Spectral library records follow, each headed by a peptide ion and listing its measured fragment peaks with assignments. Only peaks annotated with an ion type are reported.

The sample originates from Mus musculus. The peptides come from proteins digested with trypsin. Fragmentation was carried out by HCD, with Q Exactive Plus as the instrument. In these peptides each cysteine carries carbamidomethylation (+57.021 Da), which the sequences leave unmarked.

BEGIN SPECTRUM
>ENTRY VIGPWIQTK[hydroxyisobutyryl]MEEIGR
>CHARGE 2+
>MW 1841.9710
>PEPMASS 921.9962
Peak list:
127.087 155 [internal-GP-CO]
155.082 266 [internal-GP]
159.092 346 [W immonium]
175.120 111 [y1]
185.165 292 [a2]
213.159 78 [b2]
232.141 185 [y2]
242.149 29 [internal-IQ]
256.146 239 [internal-PW-CO]
268.166 32 [internal-IGP]
270.182 52 [b3]
284.140 407 [internal-PW]
341.161 629 [internal-GPW]
345.224 163 [y3]
397.225 82 [internal-PWI]
444.244 28 [internal-QTK[hydroxyisobutyryl]]
454.247 162 [internal-IGPW]
474.270 134 [y4]
553.315 56 [b5]
580.296 29 [y9-H2O++]
603.310 127 [y5]
734.353 294 [y6]
787.406 47 [y12++]
948.482 288 [y7]
1031.525 49 [y8-H2O]
1049.533 685 [y8]
1159.580 160 [y9-H2O]
1160.572 328 [y9-NH3]
1177.590 999 [y9]
1273.661 35 [y10-NH3]
1290.677 582 [y10]
1459.724 30 [y11-NH3]
1476.749 162 [y11]
1573.807 62 [y12]
1630.836 182 [y13]
END SPECTRUM
Confidence in the match: 0.90

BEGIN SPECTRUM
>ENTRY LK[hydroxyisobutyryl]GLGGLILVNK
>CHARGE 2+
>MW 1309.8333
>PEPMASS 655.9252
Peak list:
129.102 368 [y1-H2O]
130.086 109 [y1-NH3]
147.113 215 [y1]
227.175 115 [internal-LI]
228.135 155 [internal-GLG]
244.130 190 [y2-NH3]
261.156 881 [y2]
272.160 174 [internal-K[hydroxyisobutyryl]G]
284.198 91 [internal-GLI]
285.157 75 [internal-GLGG]
300.228 277 [a2]
310.216 74 [b2-H2O]
311.198 234 [b2-NH3]
327.205 78 [internal-LVN]
328.224 575 [b2]
341.219 322 [internal-LGGL]
360.225 430 [y3]
367.234 86 [b3-H2O]
385.245 864 [b3]
397.282 82 [internal-GLIL]
440.289 93 [internal-ILVN]
473.310 465 [y4]
586.394 175 [y5]
599.387 84 [y11++]
612.375 101 [b6]
697.463 110 [a7]
707.449 92 [b7-H2O]
725.459 173 [b7]
756.493 118 [y7]
813.521 511 [y8]
838.548 142 [b8]
926.609 204 [y9]
983.628 999 [y10]
END SPECTRUM
Confidence in the match: 0.90

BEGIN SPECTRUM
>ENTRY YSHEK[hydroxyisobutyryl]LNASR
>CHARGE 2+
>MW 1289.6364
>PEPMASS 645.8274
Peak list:
110.072 600 [H immonium]
136.076 202 [Y immonium]
158.092 51 [y1-NH3]
175.119 147 [y1]
197.103 57 [internal-SH-CO]
207.088 53 [internal-SH-H2O]
223.108 87 [a2]
225.099 240 [internal-SH]
239.115 79 [internal-HE-CO]
245.124 41 [y2-NH3]
249.098 49 [internal-HE-H2O]
262.150 48 [y2]
267.109 158 [internal-HE]
333.187 53 [y3]
344.180 27 [internal-EK[hydroxyisobutyryl]]
354.142 69 [internal-SHE]
370.151 150 [b3-H2O]
388.161 170 [b3]
430.207 46 [y4-NH3]
447.232 219 [y4]
463.232 46 [internal-HEK[hydroxyisobutyryl]-H2O]
481.238 27 [internal-HEK[hydroxyisobutyryl]]
489.210 25 [a4]
511.777 66 [y8-H2O++]
512.268 41 [y8-NH3++]
517.203 109 [b4]
520.779 747 [y8++]
555.289 123 [y9-H2O++]
560.317 322 [y5]
564.294 223 [y9++]
568.271 28 [internal-SHEK[hydroxyisobutyryl]]
636.821 55 [parent-H2O++]
637.320 95 [parent-NH3++]
703.339 25 [a5]
731.342 67 [b5]
756.439 43 [y6-H2O]
757.428 36 [y6-NH3]
774.449 634 [y6]
885.484 123 [y7-H2O]
886.468 62 [y7-NH3]
903.492 999 [y7]
1040.551 154 [y8]
1127.583 53 [y9]
END SPECTRUM
Confidence in the match: 0.90

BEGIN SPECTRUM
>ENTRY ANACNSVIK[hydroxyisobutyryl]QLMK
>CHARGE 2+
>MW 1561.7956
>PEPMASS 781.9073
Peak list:
129.103 168 [y1-H2O]
130.086 108 [y1-NH3]
133.043 240 [C(cam) immonium]
147.113 282 [y1]
158.093 117 [a2]
169.061 237 [b2-NH3]
186.088 999 [b2]
204.081 74 [internal-AC-CO]
232.075 178 [internal-AC]
240.099 98 [b3-NH3]
257.125 559 [b3]
275.082 156 [internal-CN]
278.154 279 [y2]
301.151 98 [internal-NSV]
328.226 181 [internal-IK[hydroxyisobutyryl]]
343.198 269 [internal-K[hydroxyisobutyryl]Q]
344.104 60 [internal-CNS-H2O]
346.119 105 [internal-NAC]
362.114 95 [internal-CNS]
391.239 251 [y3]
427.295 59 [internal-VIK[hydroxyisobutyryl]]
456.285 467 [internal-IK[hydroxyisobutyryl]Q]
501.286 127 [y4-H2O]
502.273 172 [y4-NH3]
514.328 54 [internal-SVIK[hydroxyisobutyryl]]
519.298 391 [y4]
569.368 87 [internal-IK[hydroxyisobutyryl]QL]
733.428 700 [y5]
846.514 654 [y6]
945.580 262 [y7]
1032.607 311 [y8]
1129.627 110 [y9-NH3]
1146.658 310 [y9]
1306.684 138 [y10]
1377.718 81 [y11]
END SPECTRUM
Confidence in the match: 0.90